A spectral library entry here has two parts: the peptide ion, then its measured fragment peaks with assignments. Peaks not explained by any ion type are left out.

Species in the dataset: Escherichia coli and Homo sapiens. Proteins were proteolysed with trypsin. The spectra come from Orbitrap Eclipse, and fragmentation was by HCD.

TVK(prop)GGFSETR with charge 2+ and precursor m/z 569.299
937.472: 79% [y8]
753.352: 100% [y7]
696.331: 22% [y6]
469.241: 57% [y8^2]
385.245: 12% [b3]
276.167: 12% [y2]
201.123: 19% [b2]
175.119: 20% [y1]
173.128: 66% [a2]
120.081: 11% [imm(F)]
102.055: 10% [imm(E)]
Match probability: 0.90

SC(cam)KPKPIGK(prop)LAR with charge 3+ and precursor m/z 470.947
1035.664: 11% [y9]
938.614: 9% [y8]
810.518: 100% [y7]
713.466: 20% [y6]
600.382: 68% [y5]
582.385: 27% [y10^2]
543.361: 9% [y4]
518.337: 19% [y9^2]
441.936: 9% [y11^3]
405.764: 29% [y7^2]
359.240: 15% [y3]
349.686: 6% [b6^2]
248.070: 23% [b2]
246.156: 8% [y2]
220.075: 11% [a2]
175.119: 22% [y1]
Match probability: 0.90

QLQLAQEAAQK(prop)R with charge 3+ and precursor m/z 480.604
758.414: 45% [y6]
629.372: 69% [y5]
558.336: 100% [y4]
554.330: 18% [b5]
537.305: 10% [b5-NH3]
536.319: 10% [b5-H2O]
487.299: 54% [y3]
483.293: 25% [b4]
466.266: 12% [b4-NH3]
465.282: 14% [b4-H2O]
434.736: 11% [y7-H2O^2]
370.208: 28% [b3]
359.240: 20% [y2]
353.182: 33% [b3-NH3]
352.198: 13% [b3-H2O]
313.187: 12% [QK(prop) internal]
258.109: 11% [QE internal]
242.150: 20% [b2]
200.103: 23% [AQ internal]
175.119: 31% [y1]
102.055: 16% [imm(E)]
101.071: 19% [a1]
Match probability: 0.90

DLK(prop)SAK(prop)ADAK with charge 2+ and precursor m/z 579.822
930.524: 28% [y8]
746.404: 100% [y7]
659.373: 23% [y6]
588.336: 13% [y5]
465.767: 27% [y8^2]
413.240: 33% [b3]
404.214: 13% [y4]
229.118: 12% [b2]
218.150: 18% [y2]
201.123: 54% [a2]
147.113: 30% [y1]
130.086: 14% [y1-NH3]
129.102: 37% [y1-H2O]
86.096: 25% [imm(L/I)]
84.081: 40% [imm(K-NH3)]
Match probability: 0.90